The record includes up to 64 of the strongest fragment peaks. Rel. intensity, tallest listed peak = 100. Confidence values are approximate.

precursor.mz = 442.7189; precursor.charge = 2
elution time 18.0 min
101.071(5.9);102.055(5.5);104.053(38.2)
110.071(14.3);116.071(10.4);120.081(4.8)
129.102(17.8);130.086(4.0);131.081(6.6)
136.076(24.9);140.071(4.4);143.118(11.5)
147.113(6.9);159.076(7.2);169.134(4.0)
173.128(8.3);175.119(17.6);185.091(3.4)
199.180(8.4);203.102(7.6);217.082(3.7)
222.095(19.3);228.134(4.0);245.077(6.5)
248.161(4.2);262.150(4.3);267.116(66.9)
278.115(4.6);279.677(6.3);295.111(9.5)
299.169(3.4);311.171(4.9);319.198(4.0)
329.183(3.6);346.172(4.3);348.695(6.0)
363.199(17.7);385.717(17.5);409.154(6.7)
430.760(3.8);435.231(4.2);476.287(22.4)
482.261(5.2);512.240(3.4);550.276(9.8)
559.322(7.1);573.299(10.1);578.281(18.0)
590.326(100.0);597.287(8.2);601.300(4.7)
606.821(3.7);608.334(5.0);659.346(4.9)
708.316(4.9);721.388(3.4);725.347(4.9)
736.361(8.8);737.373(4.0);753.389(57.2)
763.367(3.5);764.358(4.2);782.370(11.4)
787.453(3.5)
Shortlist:
1. MYNLTSR, almost certain
Mods: none
Calculated mass: 883.4222 Da
Matched intensity: 56%
Bonds covered: 6 of 6
Protein match: Multifunctional fusion protein (secD, B2UL50)
Organism: Akkermansia muciniphila
Precursor neutral mass: 883.423 Da
Order not shown by the fragments: none
Assignments:
101.071(5.9) [unknown];102.055(5.5) [unknown];104.053(38.2) [immonium M]
110.071(14.3) [unknown];116.071(10.4) [unknown];120.081(4.8) [unknown]
129.102(17.8) [unknown];130.086(4.0) [unknown];131.081(6.6) [unknown]
136.076(24.9) [immonium Y];140.071(4.4) [unknown];143.118(11.5) [unknown]
147.113(6.9) [unknown];159.076(7.2) [unknown];169.134(4.0) [unknown]
173.128(8.3) [unknown];175.119(17.6) [y1];185.091(3.4) [unknown]
199.180(8.4) [unknown];203.102(7.6) [unknown];217.082(3.7) [unknown]
222.095(19.3) [unknown];228.134(4.0) [internal NL];245.077(6.5) [unknown]
248.161(4.2) [unknown];262.150(4.3) [y2];267.116(66.9) [a2]
278.115(4.6) [internal YN];279.677(6.3) [unknown];295.111(9.5) [b2]
299.169(3.4) [unknown];311.171(4.9) [internal NLT-H2O];319.198(4.0) [unknown]
329.183(3.6) [internal NLT];346.172(4.3) [y3-NH3];348.695(6.0) [unknown]
363.199(17.7) [y3];385.717(17.5) [unknown];409.154(6.7) [b3]
430.760(3.8) [unknown];435.231(4.2) [unknown];476.287(22.4) [y4]
482.261(5.2) [unknown];512.240(3.4) [unknown];550.276(9.8) [unknown]
559.322(7.1) [unknown];573.299(10.1) [y5-NH3];578.281(18.0) [unknown]
590.326(100.0) [y5];597.287(8.2) [unknown];601.300(4.7) [unknown]
606.821(3.7) [unknown];608.334(5.0) [unknown];659.346(4.9) [unknown]
708.316(4.9) [unknown];721.388(3.4) [unknown];725.347(4.9) [unknown]
736.361(8.8) [y6-NH3];737.373(4.0) [unknown];753.389(57.2) [y6]
763.367(3.5) [unknown];764.358(4.2) [unknown];782.370(11.4) [unknown]
787.453(3.5) [unknown]

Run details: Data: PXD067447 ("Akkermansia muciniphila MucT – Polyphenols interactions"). Species: Akkermansia muciniphila ATCC BAA-835. Sample conditions: strain: MucT (ATCC BAA-835); material: cells; medium: basal medium; treatment: vehicle control; time: 12 h. Protease: trypsin. Instrument: Orbitrap Exploris 480; fragmentation: HCD.